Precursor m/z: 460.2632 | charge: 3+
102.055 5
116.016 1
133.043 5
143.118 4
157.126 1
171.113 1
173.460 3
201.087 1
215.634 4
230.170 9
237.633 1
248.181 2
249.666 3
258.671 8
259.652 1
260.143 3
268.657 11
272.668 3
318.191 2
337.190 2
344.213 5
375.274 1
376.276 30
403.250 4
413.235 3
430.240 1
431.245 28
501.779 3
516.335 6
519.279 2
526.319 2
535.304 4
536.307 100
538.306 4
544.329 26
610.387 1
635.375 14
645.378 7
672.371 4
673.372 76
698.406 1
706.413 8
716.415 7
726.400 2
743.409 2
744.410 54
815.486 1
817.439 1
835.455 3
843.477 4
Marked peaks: 376.276 y1; 536.307 y2; 268.657 y2++; 635.375 y3; 318.191 y3++; 706.413 y4; 835.455 y5; 344.213 b1; 431.245 b2; 544.329 b3; 673.372 b4; 744.410 b5; 843.477 b6; 519.279 y2-NH3; 260.143 y2-NH3++; 817.439 y5-H2O; 413.235 b2-H2O; 526.319 b3-H2O; 726.400 b5-H2O; 403.250 a2; 516.335 a3; 645.378 a4; 716.415 a5; 815.486 a6; 143.118 AV-CO internal; 171.113 AV internal; 201.087 EA internal; 102.055 Imm-E; 133.043 Imm-C(cam); 230.170 tag ion
Call: [TMT6plex]-NSIEAVC[Carbamidomethyl]K[TMT6plex]
Match probability: 99%
Calculated mass: 1377.7692 Da | Error: -1.0 ppm | Share of listed intensity explained: 89% | Backbone bonds with an ion: 7 of 7

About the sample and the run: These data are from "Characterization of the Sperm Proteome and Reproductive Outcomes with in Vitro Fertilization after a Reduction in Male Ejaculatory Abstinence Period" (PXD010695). Source organism: Homo sapiens. Experimental condition: material: sperm from semen; clinical group: normal. Proteolysis: trypsin. The spectra come from Orbitrap Fusion, and fragmentation was by HCD.